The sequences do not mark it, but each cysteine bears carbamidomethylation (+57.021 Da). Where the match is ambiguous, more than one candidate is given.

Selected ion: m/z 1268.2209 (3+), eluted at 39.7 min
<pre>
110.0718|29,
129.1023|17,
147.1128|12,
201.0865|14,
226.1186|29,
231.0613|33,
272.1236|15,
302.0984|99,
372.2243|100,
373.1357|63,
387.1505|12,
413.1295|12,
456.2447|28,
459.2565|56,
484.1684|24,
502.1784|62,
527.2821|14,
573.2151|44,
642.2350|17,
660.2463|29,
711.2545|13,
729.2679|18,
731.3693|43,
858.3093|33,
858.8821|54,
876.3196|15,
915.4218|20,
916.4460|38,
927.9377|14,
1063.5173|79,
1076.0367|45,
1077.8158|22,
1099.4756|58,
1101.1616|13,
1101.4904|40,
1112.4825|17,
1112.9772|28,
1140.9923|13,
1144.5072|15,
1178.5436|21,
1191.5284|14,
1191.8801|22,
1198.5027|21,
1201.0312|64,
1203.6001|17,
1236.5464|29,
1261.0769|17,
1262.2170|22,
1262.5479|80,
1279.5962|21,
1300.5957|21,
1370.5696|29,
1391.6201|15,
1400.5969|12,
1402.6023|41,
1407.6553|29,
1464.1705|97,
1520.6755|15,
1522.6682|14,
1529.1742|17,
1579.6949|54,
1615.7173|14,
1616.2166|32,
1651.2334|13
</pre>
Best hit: DDAAEASSEPTEKAPSEEELHGDQTDFGQGSQSPQK
Confidence: 99%
Alternatives: none close
Modifications: none | Molecular formula: C155H236N44O68 | Protein's organism: Homo sapiens | Measured neutral mass: 3801.641 Da
Fragment annotation: y3 (372.22) | b3 (302.10) | y27^2 (1464.17) | parent-H2O^3 13C (1262.55) | y10 (1063.52) | y22^2 (1201.03) | b4 (373.14) | b5 (502.18) | y4 (459.26) | y15 (1579.69) | y16^2 (858.88) | b6 (573.22) | y7 (731.37) | b14 (1402.60) | y9 (916.45) | b9-H2O (858.31) | b2 (231.06) | y30^2 13C (1616.22) | internal PQ (226.12) | Imm-H (110.07) | b26^2 (1370.57) | y13 (1407.66) | y23^2 (1236.55) | b7 (660.25) | b21^2 13C (1112.98) | internal PTEK (456.24) | b5-H2O (484.17) | parent-H2O^3 (1262.22) | y24^2 (1300.60) | y12 (1279.60) | y11 (1178.54) | b23^2 (1198.50) | y17^2 (915.42) | b8-H2O (729.27) | b7-H2O (642.24) | b21^2 (1112.48) | y1-H2O (129.10) | internal AAE (272.12) | b9 (876.32) | y34^3 (1191.53) | internal PTEKA (527.28) | y14 (1522.67) | internal AE (201.09) | y30^2 (1615.72) | y31^2 (1651.23) | b22^2 (1140.99) | y1 (147.11) | internal DAAE (387.15)

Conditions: Taxonomy: Homo sapiens. Sample conditions: material: bladder tissue; method: LC-MS/MS, Q Exactive HF. Precursors were fragmented using HCD.